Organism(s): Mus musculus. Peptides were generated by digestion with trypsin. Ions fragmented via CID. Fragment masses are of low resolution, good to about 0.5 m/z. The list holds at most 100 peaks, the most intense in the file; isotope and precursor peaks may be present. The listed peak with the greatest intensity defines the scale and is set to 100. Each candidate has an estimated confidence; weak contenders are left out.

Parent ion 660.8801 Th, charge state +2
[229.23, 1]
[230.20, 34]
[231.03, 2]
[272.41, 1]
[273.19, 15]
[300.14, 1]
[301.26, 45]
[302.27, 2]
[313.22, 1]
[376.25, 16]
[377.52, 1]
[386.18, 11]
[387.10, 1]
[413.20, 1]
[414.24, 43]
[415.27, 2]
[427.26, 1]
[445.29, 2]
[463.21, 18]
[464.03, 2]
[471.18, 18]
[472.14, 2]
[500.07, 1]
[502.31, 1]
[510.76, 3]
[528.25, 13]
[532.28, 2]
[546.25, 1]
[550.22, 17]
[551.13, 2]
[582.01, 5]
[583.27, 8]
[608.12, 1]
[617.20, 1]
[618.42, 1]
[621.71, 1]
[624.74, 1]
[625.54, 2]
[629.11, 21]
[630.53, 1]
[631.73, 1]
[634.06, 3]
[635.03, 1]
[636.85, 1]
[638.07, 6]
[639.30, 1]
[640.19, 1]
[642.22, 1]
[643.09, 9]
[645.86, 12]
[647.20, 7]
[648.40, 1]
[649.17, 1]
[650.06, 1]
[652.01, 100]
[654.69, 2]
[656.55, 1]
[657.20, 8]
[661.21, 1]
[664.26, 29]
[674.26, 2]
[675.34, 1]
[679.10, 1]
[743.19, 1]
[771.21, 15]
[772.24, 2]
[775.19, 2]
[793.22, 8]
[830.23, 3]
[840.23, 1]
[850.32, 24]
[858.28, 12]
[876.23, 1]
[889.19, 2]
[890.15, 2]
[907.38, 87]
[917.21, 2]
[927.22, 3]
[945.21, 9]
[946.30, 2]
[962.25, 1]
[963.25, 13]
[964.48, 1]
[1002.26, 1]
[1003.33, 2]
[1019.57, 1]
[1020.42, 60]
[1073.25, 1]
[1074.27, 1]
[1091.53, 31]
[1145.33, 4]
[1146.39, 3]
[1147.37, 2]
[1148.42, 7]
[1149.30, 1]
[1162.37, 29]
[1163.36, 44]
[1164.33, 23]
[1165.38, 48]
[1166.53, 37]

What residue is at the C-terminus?
Lysine, written K.

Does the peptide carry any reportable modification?
Yes. What should be reported: a TMT 6/10/11-plex tag on the N-terminus and a TMT 6/10/11-plex tag on K9.

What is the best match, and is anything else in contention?
- [TMT6plex]-ALGGENSSK[TMT6plex] (prob. 0.99)

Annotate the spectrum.
a1 = 273.19 | b1 = 301.26 | y1 = 376.25 | a2 = 386.18 | b2 = 414.24 | b2 isotope = 415.27 | y2 = 463.21 | y2 isotope = 464.03 | b3 = 471.18 | b3 isotope = 472.14 | y8^2+ = 510.76 | b4 = 528.25 | y3 = 550.22 | y3 isotope = 551.13 | y4-17 = 647.20 | precursor-18^2+ = 652.01 | b5 = 657.20 | y4 = 664.26 | b6 = 771.21 | b6 isotope = 772.24 | y5-18 = 775.19 | y5 = 793.22 | y6 = 850.32 | b7 = 858.28 | y7 = 907.38 | b8-18 = 927.22 | y8 = 1020.42